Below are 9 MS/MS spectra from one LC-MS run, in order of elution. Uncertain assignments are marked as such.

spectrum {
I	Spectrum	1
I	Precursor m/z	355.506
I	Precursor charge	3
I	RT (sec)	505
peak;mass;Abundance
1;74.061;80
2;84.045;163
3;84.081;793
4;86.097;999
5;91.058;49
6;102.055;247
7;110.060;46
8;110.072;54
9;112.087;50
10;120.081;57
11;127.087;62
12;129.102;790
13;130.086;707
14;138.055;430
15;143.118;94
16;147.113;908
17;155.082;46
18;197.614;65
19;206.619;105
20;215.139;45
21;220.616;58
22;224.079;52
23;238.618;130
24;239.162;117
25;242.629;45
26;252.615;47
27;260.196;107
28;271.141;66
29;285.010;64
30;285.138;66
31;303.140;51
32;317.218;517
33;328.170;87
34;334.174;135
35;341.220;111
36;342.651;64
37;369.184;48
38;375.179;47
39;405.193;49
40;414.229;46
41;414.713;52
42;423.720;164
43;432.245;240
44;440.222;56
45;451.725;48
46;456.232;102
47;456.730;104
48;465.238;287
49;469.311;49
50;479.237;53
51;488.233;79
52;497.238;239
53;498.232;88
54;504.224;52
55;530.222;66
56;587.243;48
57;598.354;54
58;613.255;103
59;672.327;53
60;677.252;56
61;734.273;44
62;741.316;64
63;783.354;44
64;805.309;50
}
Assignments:
147.113	y1
74.061	y1²⁺
260.196	y2
317.218	y3
432.245	y4
423.720	y7²⁺
497.238	y8²⁺
375.179	b3
504.224	b4
252.615	b4²⁺
805.309	b7
129.102	y1-H2O
130.086	y1-NH3
414.713	y7-H2O²⁺
465.238	y8-CH4SO²⁺
488.233	y8-H2O²⁺
155.082	b2-CH4SO
440.222	b4-CH4SO
741.316	b7-CH4SO
334.174	p-CH4SO³⁺
530.222	int REEN(deam)
84.045	Imm-E-H2O
84.081	Imm-K-NH3
86.097	Imm-L/I
102.055	Imm-E
112.087	Imm-R-NH3
First choice: AM(ox)REEN(deam)GLK (0.99)
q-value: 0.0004
Measured neutral mass: 1063.496 Da
Residues the ladder does not order: none

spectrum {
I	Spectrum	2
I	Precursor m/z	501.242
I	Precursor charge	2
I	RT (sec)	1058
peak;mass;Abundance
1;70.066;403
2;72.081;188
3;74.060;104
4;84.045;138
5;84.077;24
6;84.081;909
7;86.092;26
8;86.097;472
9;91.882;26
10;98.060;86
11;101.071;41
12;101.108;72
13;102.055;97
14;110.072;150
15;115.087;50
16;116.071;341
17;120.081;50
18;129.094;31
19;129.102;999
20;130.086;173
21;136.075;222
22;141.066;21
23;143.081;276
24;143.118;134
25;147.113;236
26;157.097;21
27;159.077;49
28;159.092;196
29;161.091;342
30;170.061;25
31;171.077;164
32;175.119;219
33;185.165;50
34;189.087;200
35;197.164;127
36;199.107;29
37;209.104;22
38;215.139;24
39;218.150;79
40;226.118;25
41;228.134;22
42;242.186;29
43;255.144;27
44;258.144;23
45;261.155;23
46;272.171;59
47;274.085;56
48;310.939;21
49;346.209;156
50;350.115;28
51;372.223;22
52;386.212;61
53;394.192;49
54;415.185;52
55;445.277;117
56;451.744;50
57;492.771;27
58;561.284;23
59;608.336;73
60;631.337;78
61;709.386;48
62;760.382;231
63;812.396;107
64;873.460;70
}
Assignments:
147.113	y1
218.150	y2
346.209	y4
445.277	y5
608.336	y6
709.386	y7
812.396	y8
189.087	b2
129.102	y1-H2O
130.086	y1-NH3
171.077	b2-H2O
274.085	b3-H2O
161.091	a2
228.134	int VGA
72.081	Imm-V
74.060	Imm-T
84.081	Imm-K-NH3
101.108	Imm-K
136.075	Imm-Y
First choice: STCTYVGAAK picked at isotope +1 (0.99)
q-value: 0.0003
Measured neutral mass: 1000.469 Da (M+1 peak)
Residues the ladder does not order: S1-T2, G7-A8

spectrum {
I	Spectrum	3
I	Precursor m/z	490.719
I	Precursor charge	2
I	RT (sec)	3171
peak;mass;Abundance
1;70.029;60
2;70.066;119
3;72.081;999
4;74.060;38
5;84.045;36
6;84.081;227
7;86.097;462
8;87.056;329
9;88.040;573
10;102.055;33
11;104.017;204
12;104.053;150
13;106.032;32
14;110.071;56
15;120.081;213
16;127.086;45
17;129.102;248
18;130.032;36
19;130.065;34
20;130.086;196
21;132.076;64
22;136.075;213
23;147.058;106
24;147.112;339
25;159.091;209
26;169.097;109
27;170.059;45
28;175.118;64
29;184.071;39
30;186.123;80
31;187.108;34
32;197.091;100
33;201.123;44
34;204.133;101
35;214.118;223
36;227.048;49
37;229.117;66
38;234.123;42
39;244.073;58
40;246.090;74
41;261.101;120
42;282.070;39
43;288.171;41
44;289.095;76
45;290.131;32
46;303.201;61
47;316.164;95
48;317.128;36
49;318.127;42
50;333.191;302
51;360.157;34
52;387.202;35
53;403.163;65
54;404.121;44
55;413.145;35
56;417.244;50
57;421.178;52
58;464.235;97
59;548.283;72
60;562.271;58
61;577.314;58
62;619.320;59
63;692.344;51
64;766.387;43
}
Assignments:
147.112	y1
333.191	y2
464.235	y3
577.314	y4
692.344	y5
289.095	b2
404.121	b3
129.102	y1-H2O
130.086	y1-NH3
316.164	y2-NH3
87.056	a1
261.101	a2
360.157	int DLM
403.163	int C(pam)DL
84.081	Imm-K-NH3
86.097	Imm-L/I
88.040	Imm-D
104.053	Imm-M
159.091	Imm-W
First choice: NC(pam)DLMWK (0.75)
Measured neutral mass: 979.423 Da

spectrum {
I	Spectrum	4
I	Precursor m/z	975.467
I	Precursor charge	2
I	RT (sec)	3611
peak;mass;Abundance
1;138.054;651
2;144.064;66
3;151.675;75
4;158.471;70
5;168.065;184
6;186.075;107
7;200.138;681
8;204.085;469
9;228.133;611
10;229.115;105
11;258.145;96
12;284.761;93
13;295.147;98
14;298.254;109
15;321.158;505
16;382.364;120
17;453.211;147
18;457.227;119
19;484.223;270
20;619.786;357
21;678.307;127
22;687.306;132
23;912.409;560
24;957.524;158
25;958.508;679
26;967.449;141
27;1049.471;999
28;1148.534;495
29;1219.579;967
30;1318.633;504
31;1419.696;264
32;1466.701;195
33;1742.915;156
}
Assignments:
321.158	y2
484.223	y3
912.409	y7
1049.471	y8
1148.534	y9
1219.579	y10
1318.633	y11
1419.696	y12
228.133	b2
1466.701	b14
200.138	a2
First choice: NLDSTTVAVHGEEIYC(pam)K (0.75)
Measured neutral mass: 1948.919 Da

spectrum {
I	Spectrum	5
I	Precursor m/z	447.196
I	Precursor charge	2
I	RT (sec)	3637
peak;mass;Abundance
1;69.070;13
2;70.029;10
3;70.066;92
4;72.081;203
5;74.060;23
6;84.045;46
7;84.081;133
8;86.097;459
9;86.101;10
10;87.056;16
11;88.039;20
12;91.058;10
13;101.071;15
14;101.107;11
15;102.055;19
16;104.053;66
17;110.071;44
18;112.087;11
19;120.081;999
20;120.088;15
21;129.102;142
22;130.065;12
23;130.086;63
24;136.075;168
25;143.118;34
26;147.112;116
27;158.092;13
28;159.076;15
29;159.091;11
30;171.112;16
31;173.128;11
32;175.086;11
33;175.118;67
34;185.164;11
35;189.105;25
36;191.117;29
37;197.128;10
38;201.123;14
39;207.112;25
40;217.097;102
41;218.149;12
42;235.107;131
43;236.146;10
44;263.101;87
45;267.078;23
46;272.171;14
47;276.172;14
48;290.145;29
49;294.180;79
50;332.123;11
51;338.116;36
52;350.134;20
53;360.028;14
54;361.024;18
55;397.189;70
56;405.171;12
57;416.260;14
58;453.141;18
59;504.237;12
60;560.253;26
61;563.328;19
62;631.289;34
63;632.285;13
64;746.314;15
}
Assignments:
147.112	y1
294.180	y2
397.189	y3
560.253	y4
631.289	y5
746.314	y6
263.101	b2
129.102	y1-H2O
130.086	y1-NH3
276.172	y2-H2O
235.107	a2
267.078	int YC
338.116	int AYC
350.134	int DAY
453.141	int DAYC
84.081	Imm-K-NH3
88.039	Imm-D
101.107	Imm-K
120.081	Imm-F
136.075	Imm-Y
First choice: FDAYCFK (0.99)
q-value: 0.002
Measured neutral mass: 892.377 Da
Residues the ladder does not order: none

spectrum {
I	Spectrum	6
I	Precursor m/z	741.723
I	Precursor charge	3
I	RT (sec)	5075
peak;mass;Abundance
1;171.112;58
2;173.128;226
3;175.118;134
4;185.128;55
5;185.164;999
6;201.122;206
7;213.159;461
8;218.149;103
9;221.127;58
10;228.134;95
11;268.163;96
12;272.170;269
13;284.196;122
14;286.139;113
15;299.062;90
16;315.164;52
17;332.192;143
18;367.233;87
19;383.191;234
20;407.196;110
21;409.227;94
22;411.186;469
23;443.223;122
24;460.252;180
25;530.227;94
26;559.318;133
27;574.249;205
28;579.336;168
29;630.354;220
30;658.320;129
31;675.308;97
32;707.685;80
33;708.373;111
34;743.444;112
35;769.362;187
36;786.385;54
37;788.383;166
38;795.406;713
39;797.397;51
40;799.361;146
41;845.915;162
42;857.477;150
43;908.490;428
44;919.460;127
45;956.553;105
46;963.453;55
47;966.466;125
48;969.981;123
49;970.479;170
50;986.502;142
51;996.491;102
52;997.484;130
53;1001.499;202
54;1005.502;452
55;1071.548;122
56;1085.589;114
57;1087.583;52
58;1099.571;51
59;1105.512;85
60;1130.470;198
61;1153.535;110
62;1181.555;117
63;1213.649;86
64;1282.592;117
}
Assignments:
218.149	y2
332.192	y3
460.252	y4
559.318	y5
630.354	y6
743.444	y7
857.477	y8
956.553	y9
1085.589	y10
795.406	y15²⁺
845.915	y16²⁺
919.460	y17²⁺
969.981	y18²⁺
1005.502	y19²⁺
213.159	b2
284.196	b3
201.122	y2-NH3
315.164	y3-NH3
443.223	y4-NH3
786.385	y15-H2O²⁺
996.491	y19-H2O²⁺
367.233	b4-H2O
788.383	b15-NH3²⁺
185.164	a2
171.112	int AV
185.128	int IA
228.134	int NL
970.479	y18²⁺ iso1
First choice: VIATFTCSGEKEVNLAVQNAK picked at isotope +1 (0.99)
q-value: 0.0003
Measured neutral mass: 2222.147 Da (M+1 peak)
Residues the ladder does not order: V1-I2, C7-K11, A20-K21

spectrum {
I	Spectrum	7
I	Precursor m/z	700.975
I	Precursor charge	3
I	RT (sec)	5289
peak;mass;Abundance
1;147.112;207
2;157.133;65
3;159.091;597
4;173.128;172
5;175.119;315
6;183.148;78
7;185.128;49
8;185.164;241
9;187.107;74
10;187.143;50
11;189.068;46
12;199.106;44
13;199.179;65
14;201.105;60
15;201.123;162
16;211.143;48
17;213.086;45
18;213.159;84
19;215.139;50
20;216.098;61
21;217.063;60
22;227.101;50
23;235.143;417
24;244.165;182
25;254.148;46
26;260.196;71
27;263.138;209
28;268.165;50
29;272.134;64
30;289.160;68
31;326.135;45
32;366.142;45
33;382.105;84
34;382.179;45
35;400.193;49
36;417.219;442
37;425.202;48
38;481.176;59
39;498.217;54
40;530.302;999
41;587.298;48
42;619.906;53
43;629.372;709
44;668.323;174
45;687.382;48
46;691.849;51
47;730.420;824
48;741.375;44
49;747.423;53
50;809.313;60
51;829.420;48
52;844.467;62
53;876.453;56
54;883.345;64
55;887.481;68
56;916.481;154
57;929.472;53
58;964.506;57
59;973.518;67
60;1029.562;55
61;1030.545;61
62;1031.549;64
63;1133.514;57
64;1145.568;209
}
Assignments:
175.119	y1
289.160	y2
417.219	y3
530.302	y4
629.372	y5
730.420	y6
973.518	y8
1030.545	y9
1145.568	y10
263.138	b2
481.176	b4
272.134	y2-NH3
400.193	y3-NH3
235.143	a2
173.128	int TV-CO
185.164	int VI-CO
201.123	int TV
213.159	int VI
216.098	int NT
382.105	int YCD
159.091	Imm-W
1031.549	y9 iso1
First choice: VYCDMNTEN(deam)GGWTVIQNR (0.90)
Measured neutral mass: 2099.903 Da
Residues the ladder does not order: V1-Y2, C3-D4, M5-E8, G11-W12

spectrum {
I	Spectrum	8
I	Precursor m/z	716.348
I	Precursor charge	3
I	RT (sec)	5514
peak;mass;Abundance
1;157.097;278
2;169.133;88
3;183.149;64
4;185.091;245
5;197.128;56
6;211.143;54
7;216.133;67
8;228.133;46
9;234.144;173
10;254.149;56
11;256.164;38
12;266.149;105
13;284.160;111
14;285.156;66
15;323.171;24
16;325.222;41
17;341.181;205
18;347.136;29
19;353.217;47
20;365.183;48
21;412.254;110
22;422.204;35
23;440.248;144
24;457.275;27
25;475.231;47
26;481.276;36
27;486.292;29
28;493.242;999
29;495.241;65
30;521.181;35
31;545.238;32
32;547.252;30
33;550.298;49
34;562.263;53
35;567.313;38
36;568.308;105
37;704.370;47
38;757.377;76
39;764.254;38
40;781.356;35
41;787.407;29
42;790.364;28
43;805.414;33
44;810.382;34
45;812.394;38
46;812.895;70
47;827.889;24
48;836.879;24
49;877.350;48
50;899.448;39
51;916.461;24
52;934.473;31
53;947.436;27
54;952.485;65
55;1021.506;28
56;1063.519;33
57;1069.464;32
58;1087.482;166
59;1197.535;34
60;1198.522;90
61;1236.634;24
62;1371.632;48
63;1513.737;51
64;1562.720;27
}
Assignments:
234.144	y2
365.183	y3
422.204	y4
493.242	y5
790.364	y14²⁺
185.091	b2
284.160	b3
341.181	b4
440.248	b5
568.308	b6
827.889	b15²⁺
216.133	y2-H2O
475.231	y5-H2O
781.356	y14-H2O²⁺
266.149	b3-H2O
323.171	b4-H2O
550.298	b6-H2O
157.097	a2
256.164	a3
412.254	a5
169.133	int PV-CO
183.149	int PI-CO
197.128	int PV
211.143	int PI
228.133	int VQ
254.149	int PVG
285.156	int GVQ
347.136	int AGMS
353.217	int PVGV
481.276	int PVGVQ
521.181	int HTFC(diox)
567.313	int PILNE
704.370	int PILNEH
First choice: SPVGVQPILNEHTFC(diox)AGMSK (0.35)
Measured neutral mass: 2146.022 Da

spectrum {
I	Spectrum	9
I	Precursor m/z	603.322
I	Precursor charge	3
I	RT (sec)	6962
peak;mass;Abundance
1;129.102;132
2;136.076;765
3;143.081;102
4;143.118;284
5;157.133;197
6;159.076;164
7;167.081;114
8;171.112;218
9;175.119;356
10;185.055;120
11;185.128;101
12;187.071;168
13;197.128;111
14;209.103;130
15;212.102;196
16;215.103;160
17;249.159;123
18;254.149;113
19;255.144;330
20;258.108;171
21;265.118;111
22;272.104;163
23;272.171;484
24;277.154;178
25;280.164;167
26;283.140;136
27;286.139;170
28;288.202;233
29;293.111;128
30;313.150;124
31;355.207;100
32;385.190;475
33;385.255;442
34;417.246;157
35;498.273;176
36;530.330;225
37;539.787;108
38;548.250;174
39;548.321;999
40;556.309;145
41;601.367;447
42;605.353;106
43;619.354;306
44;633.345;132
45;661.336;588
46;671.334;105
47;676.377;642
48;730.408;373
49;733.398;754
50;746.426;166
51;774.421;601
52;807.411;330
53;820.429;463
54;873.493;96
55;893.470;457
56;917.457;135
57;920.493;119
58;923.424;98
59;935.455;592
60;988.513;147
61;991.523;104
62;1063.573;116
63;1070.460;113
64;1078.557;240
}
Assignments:
175.119	y1
272.171	y2
385.255	y3
548.321	y4
619.354	y5
676.377	y6
733.398	y7
820.429	y8
935.455	y9
385.190	b3
498.273	b4
661.336	b5
774.421	b6
873.493	b7
988.513	b8
255.144	y2-NH3
633.345	a5
746.426	a6
215.103	int VD
249.159	int IY-CO
272.104	int PC(pam)
277.154	int IY
548.250	int PC(pam)IY
136.076	Imm-Y
First choice: LPC(pam)IYLVDSGGAYLPR (0.70)
Measured neutral mass: 1806.944 Da

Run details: Sample: Homo sapiens. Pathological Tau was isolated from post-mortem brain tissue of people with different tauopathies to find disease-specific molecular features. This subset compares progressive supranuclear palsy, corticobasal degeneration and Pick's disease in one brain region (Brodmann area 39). Brain homogenised, sarkosyl-insoluble fraction isolated, FASP digestion with trypsin, C18 desalting; nanoLC (120 min gradient, C18) on Q Exactive, label-free DDA with HCD. Conditions of this sample: material: brain tissue, Brodmann area 39; extract: sarkosyl-insoluble fraction; clinical group: progressive supranuclear palsy. Cleavage enzyme: trypsin. Measured on Q Exactive HF (HCD).